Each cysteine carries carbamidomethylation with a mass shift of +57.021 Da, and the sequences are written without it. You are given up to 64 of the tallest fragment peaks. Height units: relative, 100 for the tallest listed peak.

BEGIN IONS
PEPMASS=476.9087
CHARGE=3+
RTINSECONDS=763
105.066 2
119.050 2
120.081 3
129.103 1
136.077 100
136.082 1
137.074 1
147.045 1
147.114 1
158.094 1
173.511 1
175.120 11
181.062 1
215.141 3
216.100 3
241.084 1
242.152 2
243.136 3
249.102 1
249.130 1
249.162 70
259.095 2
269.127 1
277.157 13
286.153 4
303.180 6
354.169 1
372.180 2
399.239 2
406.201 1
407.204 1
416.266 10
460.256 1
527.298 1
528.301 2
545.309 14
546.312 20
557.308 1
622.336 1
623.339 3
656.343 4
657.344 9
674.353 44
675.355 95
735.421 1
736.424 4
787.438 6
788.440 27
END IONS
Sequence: FEQLGIHYEHR
How sure: tentative, 60%
Other candidates: something else (tentative, 40%)
Neutral mass: 1427.704 Da
Matched peaks:
175.120: y1
158.094: y1-NH3
120.081: imm. F
136.077: imm. Y

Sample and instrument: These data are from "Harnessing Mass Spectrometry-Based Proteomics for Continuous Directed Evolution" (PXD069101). The analysed material came from Saccharomyces cerevisiae. Proteins were subjected to digestion with trypsin. Fragmentation was done with HCD.